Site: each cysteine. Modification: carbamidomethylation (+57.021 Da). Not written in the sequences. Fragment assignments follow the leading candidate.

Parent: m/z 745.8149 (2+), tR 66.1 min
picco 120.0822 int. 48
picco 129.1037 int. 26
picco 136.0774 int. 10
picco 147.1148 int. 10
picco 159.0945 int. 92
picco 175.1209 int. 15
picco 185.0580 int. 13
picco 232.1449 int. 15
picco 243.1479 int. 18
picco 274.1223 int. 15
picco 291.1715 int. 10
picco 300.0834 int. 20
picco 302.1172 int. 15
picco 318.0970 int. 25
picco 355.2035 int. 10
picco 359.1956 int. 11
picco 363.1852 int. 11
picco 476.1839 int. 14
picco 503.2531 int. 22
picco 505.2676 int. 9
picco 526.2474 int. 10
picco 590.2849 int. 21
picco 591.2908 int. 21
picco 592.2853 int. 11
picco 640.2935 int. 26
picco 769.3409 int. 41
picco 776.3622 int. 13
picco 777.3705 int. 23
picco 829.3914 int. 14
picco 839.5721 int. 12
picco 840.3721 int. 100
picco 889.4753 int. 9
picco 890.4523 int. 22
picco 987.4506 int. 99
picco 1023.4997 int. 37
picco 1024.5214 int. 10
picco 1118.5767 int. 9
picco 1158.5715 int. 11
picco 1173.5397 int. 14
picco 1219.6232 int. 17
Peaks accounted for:
y7 840.3721
y8 987.4506
imm W 159.0945
imm F 120.0822
y6 769.3409
y5 640.2935
b3 318.0970
b3-18 300.0834
y2 232.1449
y1 175.1209
DW-28 internal 274.1223
DW internal 302.1172
y9 1173.5397
b2-18 185.0580
y3 363.1852
y4 526.2474
imm Y 136.0774
Shortlist:
1) DSDWFAENYMGR: firm, 99%
Modifications: none; Elemental formula: C65H87N17O22S; Calculated monoisotopic mass: 1489.5932 Da; Precursor error: +14.8 ppm; Share of listed intensity explained: 61%; Backbone bonds with an ion: 9 of 11; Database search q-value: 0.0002; Taxon: Homo sapiens; Specificity: one end was not made by the enzyme; Order taken from the database: D1-D3

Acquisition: The biological source of the sample is Homo sapiens. Sample conditions: strain: HK-2; material: cells. Protein cleavage by trypsin. Fragmentation was carried out by HCD, with Q Exactive as the instrument.